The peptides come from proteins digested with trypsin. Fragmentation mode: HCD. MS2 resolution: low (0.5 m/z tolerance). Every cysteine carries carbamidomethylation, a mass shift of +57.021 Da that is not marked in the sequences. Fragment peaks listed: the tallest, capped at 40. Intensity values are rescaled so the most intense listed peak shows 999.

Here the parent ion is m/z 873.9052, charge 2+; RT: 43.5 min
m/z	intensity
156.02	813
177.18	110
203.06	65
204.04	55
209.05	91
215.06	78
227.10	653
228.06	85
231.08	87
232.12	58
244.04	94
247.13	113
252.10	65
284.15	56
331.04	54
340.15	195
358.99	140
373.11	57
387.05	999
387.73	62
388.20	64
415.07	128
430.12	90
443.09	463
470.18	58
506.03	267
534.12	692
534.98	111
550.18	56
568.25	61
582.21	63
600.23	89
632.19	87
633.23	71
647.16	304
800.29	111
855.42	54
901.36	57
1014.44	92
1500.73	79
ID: GDKESDPATINAATELD (70%) or GDKESDPATINAATEID (20%)
The I/L forms fit the peaks equally well.
Precursor neutral mass: 1745.796 Da
Marked peaks for the leading candidate:
- 247.13: y2+
- 284.15: b3-NH3+
- 430.12: b4+
- 600.23: b12++
- 632.19: b6+
- 800.29: b8+
- 901.36: b9+
- 1014.44: b10+
- 1500.73: b15+